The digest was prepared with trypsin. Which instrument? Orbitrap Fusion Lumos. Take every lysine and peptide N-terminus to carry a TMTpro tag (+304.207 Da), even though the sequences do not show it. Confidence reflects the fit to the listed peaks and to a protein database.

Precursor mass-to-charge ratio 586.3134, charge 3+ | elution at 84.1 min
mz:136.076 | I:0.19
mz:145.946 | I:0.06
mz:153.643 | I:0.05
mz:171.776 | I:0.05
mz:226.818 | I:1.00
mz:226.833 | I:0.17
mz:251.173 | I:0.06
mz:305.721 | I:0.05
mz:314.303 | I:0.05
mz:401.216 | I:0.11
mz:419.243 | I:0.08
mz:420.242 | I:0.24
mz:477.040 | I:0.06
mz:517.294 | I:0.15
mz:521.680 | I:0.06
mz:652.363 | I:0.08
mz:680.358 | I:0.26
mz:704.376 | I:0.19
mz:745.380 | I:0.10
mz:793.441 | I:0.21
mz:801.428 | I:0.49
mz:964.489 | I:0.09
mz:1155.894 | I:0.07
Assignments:
m/z 419.24: y3
m/z 704.38: y6
m/z 801.43: y7
m/z 401.22: y7++
m/z 964.49: y8
m/z 420.24: b1
m/z 517.29: b2
m/z 680.36: b3
m/z 793.44: b4
m/z 652.36: a3
m/z 136.08: imm Y
Rank 1: DPYLYPGLDIMR (99%)
Mods: only the fixed ones | Theoretical neutral mass: 1755.9190 Da | Precursor error: -0.4 ppm | Share of listed intensity explained: 54% | Bond coverage: 7 of 11 | Order taken from the database: G7-D9, I10-R12